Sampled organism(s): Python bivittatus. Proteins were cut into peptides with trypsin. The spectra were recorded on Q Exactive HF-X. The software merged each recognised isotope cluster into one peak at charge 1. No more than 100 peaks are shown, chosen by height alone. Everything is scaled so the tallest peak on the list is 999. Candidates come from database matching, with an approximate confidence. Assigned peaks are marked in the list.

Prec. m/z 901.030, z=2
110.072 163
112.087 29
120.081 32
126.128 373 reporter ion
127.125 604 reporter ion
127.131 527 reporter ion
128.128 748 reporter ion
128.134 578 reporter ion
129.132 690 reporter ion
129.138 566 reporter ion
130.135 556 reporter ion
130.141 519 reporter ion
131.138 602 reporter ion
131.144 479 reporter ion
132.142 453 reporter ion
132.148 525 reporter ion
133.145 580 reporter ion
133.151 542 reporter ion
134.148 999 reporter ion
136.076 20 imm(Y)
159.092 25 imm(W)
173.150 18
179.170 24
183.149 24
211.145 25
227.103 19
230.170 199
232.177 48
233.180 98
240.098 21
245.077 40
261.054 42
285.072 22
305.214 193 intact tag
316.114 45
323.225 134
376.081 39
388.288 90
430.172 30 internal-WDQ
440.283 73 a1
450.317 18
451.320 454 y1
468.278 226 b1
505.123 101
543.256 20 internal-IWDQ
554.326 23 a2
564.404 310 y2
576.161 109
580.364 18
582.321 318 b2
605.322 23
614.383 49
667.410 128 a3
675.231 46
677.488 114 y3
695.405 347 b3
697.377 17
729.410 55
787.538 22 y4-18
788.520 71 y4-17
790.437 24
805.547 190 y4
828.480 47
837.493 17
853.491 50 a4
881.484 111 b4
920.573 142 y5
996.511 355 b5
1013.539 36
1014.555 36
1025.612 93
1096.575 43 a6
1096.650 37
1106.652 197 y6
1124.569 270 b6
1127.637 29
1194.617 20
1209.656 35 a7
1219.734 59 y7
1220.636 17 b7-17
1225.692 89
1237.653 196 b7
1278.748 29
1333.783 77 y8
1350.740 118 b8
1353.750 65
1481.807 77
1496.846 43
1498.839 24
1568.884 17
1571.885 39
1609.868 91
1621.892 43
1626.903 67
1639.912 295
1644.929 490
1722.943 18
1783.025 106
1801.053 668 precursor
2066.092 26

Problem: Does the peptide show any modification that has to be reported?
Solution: Yes; a TMTpro tag on the N-terminus and a TMTpro tag on K9.

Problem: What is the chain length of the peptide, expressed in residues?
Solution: 9 residues in total.

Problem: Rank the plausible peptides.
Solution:
* (+304.21)-YNIWDQILK(+304.21) (firm)

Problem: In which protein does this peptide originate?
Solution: Fatty-acid amide hydrolase 1 (LOC103049652, A0A9F5IN50), residues 541 to 549.

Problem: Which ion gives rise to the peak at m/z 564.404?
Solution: Identity of m/z 564.404: y2 - the last 2 residues (LK), charge 1+.